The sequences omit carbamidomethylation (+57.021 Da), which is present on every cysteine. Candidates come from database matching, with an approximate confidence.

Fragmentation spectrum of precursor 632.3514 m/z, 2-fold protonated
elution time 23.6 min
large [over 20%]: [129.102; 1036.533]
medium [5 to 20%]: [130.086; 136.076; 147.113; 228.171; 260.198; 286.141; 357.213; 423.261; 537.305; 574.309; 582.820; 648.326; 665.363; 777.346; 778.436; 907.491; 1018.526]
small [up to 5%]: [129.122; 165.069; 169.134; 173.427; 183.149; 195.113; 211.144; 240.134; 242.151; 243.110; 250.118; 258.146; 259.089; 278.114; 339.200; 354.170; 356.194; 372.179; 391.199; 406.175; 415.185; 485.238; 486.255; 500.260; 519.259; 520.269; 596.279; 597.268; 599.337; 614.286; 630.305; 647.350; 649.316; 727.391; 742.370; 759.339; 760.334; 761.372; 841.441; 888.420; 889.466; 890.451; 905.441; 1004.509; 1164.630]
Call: VKEEIQNYIK - 99%
Modified residues: none | Precursor mass error: +0.9 ppm | Intensity explained: 77% | Species: Fusobacterium nucleatum | Residues the ladder does not order: none
Annotation: 129.102 is y1-H2O; 130.086 is y1-NH3; 136.076 is imm Y; 147.113 is y1; 211.144 is b2-NH3; 228.171 is b2; 240.134 is internal KE-H2O; 242.151 is internal IQ; 243.110 is internal QN; 250.118 is internal NY-CO; 258.146 is internal KE; 260.198 is y2; 278.114 is internal NY; 339.200 is b3-H2O; 354.170 is internal EEI-H2O; 356.194 is internal IQN; 357.213 is b3; 372.179 is internal EEI; 391.199 is internal NYI; 406.175 is internal QNY; 423.261 is y3; 485.238 is internal EIQN; 486.255 is b4; 519.259 is internal IQNY; 537.305 is y4; 574.309 is y9-NH3²⁺; 582.820 is y9²⁺; 599.337 is b5; 665.363 is y5; 727.391 is b6; 841.441 is b7; 907.491 is y7; 1004.509 is b8; 1018.526 is y8-H2O; 1036.533 is y8; 1164.630 is y9

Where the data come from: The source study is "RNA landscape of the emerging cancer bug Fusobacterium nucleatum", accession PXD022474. The specimen is from Fusobacterium nucleatum subsp. nucleatum ATCC 23726. Sample details: strain: ATCC 23726. Proteins were proteolysed with trypsin. Instrument: Orbitrap Fusion, HCD.